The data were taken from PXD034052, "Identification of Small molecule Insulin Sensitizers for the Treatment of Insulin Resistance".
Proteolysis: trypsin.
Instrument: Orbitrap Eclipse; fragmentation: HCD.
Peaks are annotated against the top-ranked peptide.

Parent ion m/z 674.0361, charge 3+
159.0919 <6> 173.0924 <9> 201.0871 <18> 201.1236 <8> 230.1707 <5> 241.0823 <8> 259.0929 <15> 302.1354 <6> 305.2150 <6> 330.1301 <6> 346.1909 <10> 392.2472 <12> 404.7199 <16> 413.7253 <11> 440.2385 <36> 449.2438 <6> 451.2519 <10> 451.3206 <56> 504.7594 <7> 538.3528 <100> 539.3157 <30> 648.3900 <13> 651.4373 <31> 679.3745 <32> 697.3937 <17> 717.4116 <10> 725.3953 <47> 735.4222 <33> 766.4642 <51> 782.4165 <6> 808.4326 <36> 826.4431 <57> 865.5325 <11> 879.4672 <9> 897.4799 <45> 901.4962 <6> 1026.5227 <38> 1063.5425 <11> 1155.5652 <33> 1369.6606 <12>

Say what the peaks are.
159.09: imm. W
173.09: int. TA
201.09: int. AE
201.12: int. LS
241.08: int. EE-H2O
259.09: int. EE
302.14: int. TAE
305.22: intact tag
330.13: int. AEE
392.25: b1
451.32: y1
538.35: y2
539.32: b2
651.44: y3
697.39: a3
725.40: b3
766.46: y4
808.43: b4-H2O
826.44: b4
865.53: y5
879.47: b5-H2O
897.48: b5
1026.52: b6
1155.57: b7
1369.66: b9

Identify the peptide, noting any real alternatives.
(+304.21)-SFWTAEEVDLSK(+304.21)
Chance of being right: 0.99

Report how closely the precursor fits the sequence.
Error in ppm: +2.7 (calculated m/z 674.0343).